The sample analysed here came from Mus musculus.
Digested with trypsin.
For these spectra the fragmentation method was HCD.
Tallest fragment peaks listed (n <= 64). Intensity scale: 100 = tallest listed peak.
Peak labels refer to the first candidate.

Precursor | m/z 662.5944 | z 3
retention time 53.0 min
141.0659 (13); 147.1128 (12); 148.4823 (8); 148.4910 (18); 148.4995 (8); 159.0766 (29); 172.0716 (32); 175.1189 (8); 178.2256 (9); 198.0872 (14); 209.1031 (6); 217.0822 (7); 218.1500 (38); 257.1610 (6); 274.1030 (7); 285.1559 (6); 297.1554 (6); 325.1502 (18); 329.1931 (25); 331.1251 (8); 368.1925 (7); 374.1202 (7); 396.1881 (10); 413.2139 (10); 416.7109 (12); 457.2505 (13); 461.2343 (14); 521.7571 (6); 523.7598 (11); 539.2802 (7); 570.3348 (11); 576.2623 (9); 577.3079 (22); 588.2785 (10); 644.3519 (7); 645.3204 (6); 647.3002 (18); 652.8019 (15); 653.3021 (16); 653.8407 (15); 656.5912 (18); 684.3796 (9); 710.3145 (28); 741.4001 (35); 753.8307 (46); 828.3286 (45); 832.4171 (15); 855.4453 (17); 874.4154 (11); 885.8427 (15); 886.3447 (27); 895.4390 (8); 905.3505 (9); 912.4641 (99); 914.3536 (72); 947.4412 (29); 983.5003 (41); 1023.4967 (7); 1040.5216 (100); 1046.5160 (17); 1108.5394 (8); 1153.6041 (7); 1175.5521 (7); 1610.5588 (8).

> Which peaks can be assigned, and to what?
914.3536 -> y18(2+) | 753.8307 -> y15(2+) | 828.3286 -> y16(2+) | 218.1500 -> y2 | 947.4412 -> y10 | 159.0766 -> b2 | 710.3145 -> y14(2+) | 886.3447 -> y17(2+) isotope | 656.5912 -> p-H2O(3+) | 647.3002 -> y7 | 1046.5160 -> y11 | 653.3021 -> y13(2+) isotope | 652.8019 -> y13(2+) | 832.4171 -> y9 | 885.8427 -> y17(2+) | 198.0872 -> b3-H2O | 461.2343 -> y5 | 141.0659 -> b2-H2O | 147.1128 -> y1 | 416.7109 -> y9(2+) | 523.7598 -> y11(2+) | 588.2785 -> y12(2+) | 905.3505 -> y18-H2O(2+) | 576.2623 -> y6 | 331.1251 -> b4 | 374.1202 -> DEE internal | 1175.5521 -> y12 | 274.1030 -> TGD internal | 257.1610 -> GKA internal

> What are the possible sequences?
{"GTGDC(+45.99)SDEEVDGKADGADAK": "99%"}

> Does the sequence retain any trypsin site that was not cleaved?
The enzyme failed to cut after K13, giving a count of 1.